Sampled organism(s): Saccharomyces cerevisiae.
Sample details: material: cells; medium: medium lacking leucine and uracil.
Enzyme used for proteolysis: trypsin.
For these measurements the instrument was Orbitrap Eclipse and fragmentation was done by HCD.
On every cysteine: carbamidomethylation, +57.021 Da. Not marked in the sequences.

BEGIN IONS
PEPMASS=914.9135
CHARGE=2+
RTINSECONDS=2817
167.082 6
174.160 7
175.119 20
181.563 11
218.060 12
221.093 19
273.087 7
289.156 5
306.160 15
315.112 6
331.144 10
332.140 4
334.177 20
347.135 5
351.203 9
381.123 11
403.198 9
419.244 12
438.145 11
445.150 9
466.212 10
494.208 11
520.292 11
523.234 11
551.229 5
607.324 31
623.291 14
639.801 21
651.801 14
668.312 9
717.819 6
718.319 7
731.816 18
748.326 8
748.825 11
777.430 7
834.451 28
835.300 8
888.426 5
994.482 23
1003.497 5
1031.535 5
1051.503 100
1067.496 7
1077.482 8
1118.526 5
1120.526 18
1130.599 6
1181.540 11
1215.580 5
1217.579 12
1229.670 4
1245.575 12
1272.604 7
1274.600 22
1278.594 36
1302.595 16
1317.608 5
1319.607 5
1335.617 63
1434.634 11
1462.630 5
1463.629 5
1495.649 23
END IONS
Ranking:
* YGICGP[+15.9949]NGCGK[+42.0106]STLMR [99%]
PTMs: oxidation on P6 and acetylation on K11
Calculated monoisotopic mass: 1827.8066 Da
Mass error: +3.2 ppm
Protein: Elongation factor 3A (YEF3, P16521)
Protein positions: 459-474
Neutral mass: 1827.812 Da
Fragment annotation:
y1 175.119
int. CG 218.060
b2 221.093
y2 306.160
int. GIC 331.144
b3 334.177
y3 419.244
int. CGP[+15.9949]N 445.150
a4 466.212
b4 494.208
y4 520.292
a5 523.234
b5 551.229
y5 607.324
y11++ 639.801
y12++ 668.312
y13++ 748.326
y13++ iso1 748.825
y6 777.430
y7 834.451
y8 994.482
y9 1051.503
y11 1278.594
y12-H2O 1317.608
y12 1335.617
y13 1495.649